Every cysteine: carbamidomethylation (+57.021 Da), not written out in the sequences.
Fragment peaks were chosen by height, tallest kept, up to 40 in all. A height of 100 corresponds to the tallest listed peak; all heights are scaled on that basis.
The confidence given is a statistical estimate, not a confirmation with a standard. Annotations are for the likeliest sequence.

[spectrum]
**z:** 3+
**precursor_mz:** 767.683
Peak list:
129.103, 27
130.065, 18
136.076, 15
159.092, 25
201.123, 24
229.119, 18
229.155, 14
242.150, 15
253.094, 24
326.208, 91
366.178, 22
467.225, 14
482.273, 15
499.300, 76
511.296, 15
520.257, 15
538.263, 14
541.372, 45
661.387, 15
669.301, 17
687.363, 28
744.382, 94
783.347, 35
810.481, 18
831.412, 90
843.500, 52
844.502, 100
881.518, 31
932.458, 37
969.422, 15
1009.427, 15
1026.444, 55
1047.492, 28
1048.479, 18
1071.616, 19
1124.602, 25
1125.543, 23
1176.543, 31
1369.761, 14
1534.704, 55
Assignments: 744.382 (y7) | 831.412 (y8) | 499.300 (y4) | 1026.444 (b9) | 932.458 (y9) | 783.347 (b7) | 1176.543 (y11) | 1047.492 (y10) | 687.363 (y6) | 159.092 (immonium W) | 253.094 (b2) | 201.123 (VE-CO internal) | 366.178 (b3) | 229.119 (VE internal) | 669.301 (b6) | 520.257 (b5-H2O) | 1009.427 (b9-NH3) | 969.422 (b8) | 482.273 (y4-NH3) | 538.263 (b5) | 467.225 (b4)
Best candidate: N(deam)HLTAMNWGVEDTSGGMPLNR (0.98)
Chemical formula: C96H149N29O33S2
Calculated mass: 2300.0314 Da
Cleavages seen: 15 of 20
Protein match: Galectin (LOC113507075, A0A7E5WXZ8)
Protein positions: 71-91
Observed mass: 2300.027 Da
Order not fixed by the main ion series: N1-H2, G16-M17, P18-R21

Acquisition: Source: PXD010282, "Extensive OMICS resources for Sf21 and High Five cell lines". Organisms in this study: Spodoptera frugiperda and Trichoplusia ni. Conditions of this sample: strain: High Five; material: cells; extract: tryptic peptides, high pH reversed-phase prefractionated; method: MaxQuant Andromeda peak list, HCD FTMS. Peptides were generated by digestion with trypsin. Peaks come from MaxQuant's processed lists, in which most multiply charged fragments are given as 1+.